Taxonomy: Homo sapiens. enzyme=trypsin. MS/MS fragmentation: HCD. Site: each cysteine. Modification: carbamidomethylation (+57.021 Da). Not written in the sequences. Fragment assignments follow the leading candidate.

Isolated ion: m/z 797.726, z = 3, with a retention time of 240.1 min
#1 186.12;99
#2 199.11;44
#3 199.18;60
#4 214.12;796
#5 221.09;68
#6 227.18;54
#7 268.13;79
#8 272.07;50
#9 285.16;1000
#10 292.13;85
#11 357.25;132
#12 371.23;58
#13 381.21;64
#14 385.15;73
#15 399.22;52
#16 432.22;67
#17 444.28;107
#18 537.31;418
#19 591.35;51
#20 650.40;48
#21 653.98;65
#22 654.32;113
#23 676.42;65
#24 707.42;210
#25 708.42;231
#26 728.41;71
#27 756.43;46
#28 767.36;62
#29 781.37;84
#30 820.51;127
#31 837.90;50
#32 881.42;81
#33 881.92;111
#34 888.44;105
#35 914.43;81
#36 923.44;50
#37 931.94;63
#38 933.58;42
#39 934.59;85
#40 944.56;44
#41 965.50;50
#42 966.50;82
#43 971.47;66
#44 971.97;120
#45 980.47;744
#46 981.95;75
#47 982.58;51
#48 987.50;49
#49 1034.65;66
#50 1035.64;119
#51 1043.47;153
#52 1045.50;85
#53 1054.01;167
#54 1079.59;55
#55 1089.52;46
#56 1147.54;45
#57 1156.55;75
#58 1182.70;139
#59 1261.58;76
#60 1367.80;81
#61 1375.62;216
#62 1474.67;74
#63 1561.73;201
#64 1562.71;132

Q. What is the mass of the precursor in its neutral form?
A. 2390.156 Da, from (m/z − 1.00728) × 3.

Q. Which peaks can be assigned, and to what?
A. 285.16 (b3), 214.12 (b2), 980.47 (y17++), 1375.62 (y11), 1561.73 (y13), 1054.01 (y18++), 357.25 (y3), 971.97 (y17-NH3++), 881.92 (y15++ iso1), 444.28 (y4), 888.44 (y7), 186.12 (a2), 1045.50 (y18-NH3++), 781.37 (y13++), 881.42 (y15++), 1261.58 (y10), 728.41 (y6), 432.22 (b4), 971.47 (y17-H2O++), 931.94 (y16++), 399.22 (int PTSI), 591.35 (y5), 837.90 (y14++), 987.50 (y8), 1089.52 (y19++), 1147.54 (y9), 199.11 (int PT)

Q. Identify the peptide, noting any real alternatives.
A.
#1 [Carbamyl]-GIAFPTSISVNNCVCHFSPLK (almost certain)

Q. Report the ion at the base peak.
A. That peak, m/z 285.16, is b3: the first 3 residues (GIA), charge 1+.

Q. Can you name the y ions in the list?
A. y3, y4, y5, y6, y7, y8, y9, y10, y11, y13, y14, y15, y16, y17, y18 and y19.

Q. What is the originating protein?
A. Proliferation-associated protein 2G4 (PA2G4, Q9UQ80), residues 73 to 93.

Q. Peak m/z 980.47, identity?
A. mz=980.47; ion=y17++; description=the last 17 residues (PTSISVNNCVCHFSPLK), charge 2+